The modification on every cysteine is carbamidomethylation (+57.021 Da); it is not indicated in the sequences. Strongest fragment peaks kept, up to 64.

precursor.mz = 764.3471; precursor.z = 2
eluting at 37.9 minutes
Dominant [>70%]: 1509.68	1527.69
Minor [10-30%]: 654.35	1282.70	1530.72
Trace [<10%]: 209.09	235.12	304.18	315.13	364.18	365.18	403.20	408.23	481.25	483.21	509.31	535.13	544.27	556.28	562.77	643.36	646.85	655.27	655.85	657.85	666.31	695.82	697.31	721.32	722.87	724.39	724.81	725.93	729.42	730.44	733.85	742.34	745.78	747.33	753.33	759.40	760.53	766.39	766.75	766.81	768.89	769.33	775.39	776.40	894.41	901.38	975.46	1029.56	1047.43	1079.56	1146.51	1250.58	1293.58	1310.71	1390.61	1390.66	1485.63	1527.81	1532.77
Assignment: HPFVFMNYMGER (prob. 90%)
Modified residues: none | Molecular formula: C70H98N18O17S2 | Theoretical neutral mass: 1526.6799 Da | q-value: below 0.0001 | From protein: Oligoendopeptidase F (CCNA_03422, A0A0H3CEW3) | Residues: 371-382 | Protein's organism: Caulobacter vibrioides | Neutral mass: 1526.680 Da | Stretches of unproven order: F5-M6, Y8-R12
Fragment assignments: y5 at 655.27; y6 at 769.33; y8 at 1047.43; y9 at 1146.51; y10 at 1293.58; y11 at 1390.61; y11^2 at 695.82; b2 at 235.12; b4 at 481.25; b3-18 at 364.18; p at 1527.69

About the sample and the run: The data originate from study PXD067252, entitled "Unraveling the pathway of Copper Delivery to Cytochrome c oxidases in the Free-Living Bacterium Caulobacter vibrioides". The sample comes from Caulobacter vibrioides NA1000. Sample conditions: strain: NA1000; material: whole cells. The proteins were cleaved with trypsin. Data were collected on timsTOF Pro.